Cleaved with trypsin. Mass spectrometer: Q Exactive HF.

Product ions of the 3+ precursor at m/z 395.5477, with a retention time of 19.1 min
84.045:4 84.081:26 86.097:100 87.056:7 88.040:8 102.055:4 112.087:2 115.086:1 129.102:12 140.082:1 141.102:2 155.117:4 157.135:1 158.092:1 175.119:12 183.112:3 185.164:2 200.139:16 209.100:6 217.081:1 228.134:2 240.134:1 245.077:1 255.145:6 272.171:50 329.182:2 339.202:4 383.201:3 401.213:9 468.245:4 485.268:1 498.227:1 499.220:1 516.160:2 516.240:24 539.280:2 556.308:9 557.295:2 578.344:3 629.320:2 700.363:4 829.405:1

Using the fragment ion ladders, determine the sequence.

The precursor's neutral mass is 1183.621 Da, given m/z 395.5477 and charge 3+.

y series, read from the C-terminus, starting from water plus a proton (19.018):
y1 175.119: +156.101 = R
y2 272.171: +97.052 = P
y3 401.213: +129.042 = E
y4 516.240: +115.027 = D
y5 629.320: +113.080 = L/I
y6 700.363: +71.043 = A
y7 829.405: +129.042 = E
End of the y ladder to MH+: 355.22 = a gap, left open

In the b series, reading runs from the N-terminus and begins at a proton (1.007):
b2 228.134: +227.127 = perhaps A + R, or L/I + N, or Q + V (order unknown)
b4 485.268: +257.134 = perhaps A + W, or E + K, or R + T (order unknown)
b5 556.308: +71.040 = A

Given the precursor mass, the b ion at 228.134 and the y ion at 829.405 break bonds that are 128.10 apart: K

These singly charged ions give only part of the sequence: {227.127}KEALDEPR. L stands for leucine or isoleucine, which have the same mass.

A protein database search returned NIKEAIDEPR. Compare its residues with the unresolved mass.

NI weighs 227.127, for the gap of 227.127.
Its calculated mass is 1183.620 Da, and the precursor gives 1183.621.

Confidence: 0.99
Peak assignments:
175.119 → y1
272.171 → y2
401.213 → y3
516.240 → y4
629.320 → y5
700.363 → y6
829.405 → y7
228.134 → b2
485.268 → b4
556.308 → b5
158.092 → y1-NH3
255.145 → y2-NH3
383.201 → y3-H2O
498.227 → y4-H2O
339.202 → b3-NH3
468.245 → b4-NH3
539.280 → b5-NH3
87.056 → a1
200.139 → a2
217.081 → DE-CO internal
245.077 → DE internal
329.182 → KEA internal
84.045 → E-H2O immonium
84.081 → K-NH3 immonium
86.097 → L/I immonium
88.040 → D immonium
102.055 → E immonium
112.087 → R-NH3 immonium